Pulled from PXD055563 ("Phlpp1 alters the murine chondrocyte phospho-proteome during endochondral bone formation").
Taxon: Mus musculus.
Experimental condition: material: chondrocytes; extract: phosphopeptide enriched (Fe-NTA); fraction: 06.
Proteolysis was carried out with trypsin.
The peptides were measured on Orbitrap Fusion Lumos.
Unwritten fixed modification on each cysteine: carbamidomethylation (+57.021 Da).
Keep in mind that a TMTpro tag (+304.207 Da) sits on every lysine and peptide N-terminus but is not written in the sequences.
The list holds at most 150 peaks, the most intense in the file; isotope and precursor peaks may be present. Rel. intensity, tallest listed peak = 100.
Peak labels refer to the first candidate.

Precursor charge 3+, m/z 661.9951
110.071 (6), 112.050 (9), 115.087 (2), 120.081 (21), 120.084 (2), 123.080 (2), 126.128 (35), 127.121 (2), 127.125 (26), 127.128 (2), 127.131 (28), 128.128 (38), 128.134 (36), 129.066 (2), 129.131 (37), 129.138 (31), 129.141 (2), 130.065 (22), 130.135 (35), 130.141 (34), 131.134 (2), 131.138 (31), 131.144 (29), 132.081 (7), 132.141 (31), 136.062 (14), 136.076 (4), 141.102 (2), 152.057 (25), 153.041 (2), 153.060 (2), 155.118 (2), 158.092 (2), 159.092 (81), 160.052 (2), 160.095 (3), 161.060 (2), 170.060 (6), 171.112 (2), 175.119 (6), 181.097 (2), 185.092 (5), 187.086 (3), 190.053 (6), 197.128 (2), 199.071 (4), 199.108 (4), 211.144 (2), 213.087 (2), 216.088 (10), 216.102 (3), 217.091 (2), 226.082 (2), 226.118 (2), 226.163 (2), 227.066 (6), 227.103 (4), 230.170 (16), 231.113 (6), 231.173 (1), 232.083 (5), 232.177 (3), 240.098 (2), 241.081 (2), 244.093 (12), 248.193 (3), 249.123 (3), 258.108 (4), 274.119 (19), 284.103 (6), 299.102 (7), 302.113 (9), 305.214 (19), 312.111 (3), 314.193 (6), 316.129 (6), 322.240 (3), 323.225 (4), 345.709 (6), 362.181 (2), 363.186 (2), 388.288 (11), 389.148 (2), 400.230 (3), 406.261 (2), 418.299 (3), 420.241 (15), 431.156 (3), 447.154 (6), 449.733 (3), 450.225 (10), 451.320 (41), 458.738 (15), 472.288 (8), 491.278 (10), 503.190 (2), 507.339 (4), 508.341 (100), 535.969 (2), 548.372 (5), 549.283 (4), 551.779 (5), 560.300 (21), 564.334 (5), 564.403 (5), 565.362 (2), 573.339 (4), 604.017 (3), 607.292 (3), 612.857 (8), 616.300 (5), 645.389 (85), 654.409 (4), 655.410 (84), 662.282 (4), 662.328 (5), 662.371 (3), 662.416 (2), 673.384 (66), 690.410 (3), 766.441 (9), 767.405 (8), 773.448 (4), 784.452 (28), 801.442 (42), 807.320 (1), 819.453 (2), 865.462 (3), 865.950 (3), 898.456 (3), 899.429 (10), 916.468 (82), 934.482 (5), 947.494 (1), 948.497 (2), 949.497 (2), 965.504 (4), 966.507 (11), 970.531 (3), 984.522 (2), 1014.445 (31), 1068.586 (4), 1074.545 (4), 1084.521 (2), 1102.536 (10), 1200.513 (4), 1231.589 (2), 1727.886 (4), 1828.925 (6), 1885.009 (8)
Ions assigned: 451.320 is y1+, 226.163 is y1++, 508.341 is y2+, 655.410 is y3+, 784.452 is y4+, 970.531 is y5+, 420.241 is b1+, 491.278 is b2+, 1014.445 is b6+, 766.441 is y4-H2O+, 560.300 is b3-H3PO4+, 673.384 is b4-H3PO4+, 801.442 is b5-H3PO4+, 916.468 is b6-H3PO4+, 1231.589 is b8-H3PO4+, 244.093 is int(QD), 274.119 is int(DW-CO), 302.113 is int(DW), 316.129 is int(WE), 431.156 is int(DWE), 120.081 is Imm-F, 159.092 is Imm-W, 305.214 is cleaved tag, 126.128 is tag reporter, 127.121 is tag reporter, 127.125 is tag reporter, 127.128 is tag reporter, 127.131 is tag reporter, 128.128 is tag reporter, 128.134 is tag reporter, 129.131 is tag reporter, 129.138 is tag reporter, 129.141 is tag reporter, 130.135 is tag reporter, 130.141 is tag reporter, 131.134 is tag reporter, 131.138 is tag reporter, 131.144 is tag reporter, 132.141 is tag reporter, 160.095 is Imm-W M+1
Potential peptides:
* DAS[+79.9663]LQDWEFGK | 0.99
Modified residues: phosphorylation on S3
Chemical formula: C74[13C]14H133N16[15N]4O29P
Matched intensity: 65%
Cleavages seen: 7 of 10
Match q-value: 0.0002
Protein match: 182 kDa tankyrase-1-binding protein (Tnks1bp1, P58871)
Position in protein: 874-884
Organism: Mus musculus
Measured neutral mass: 1982.963 Da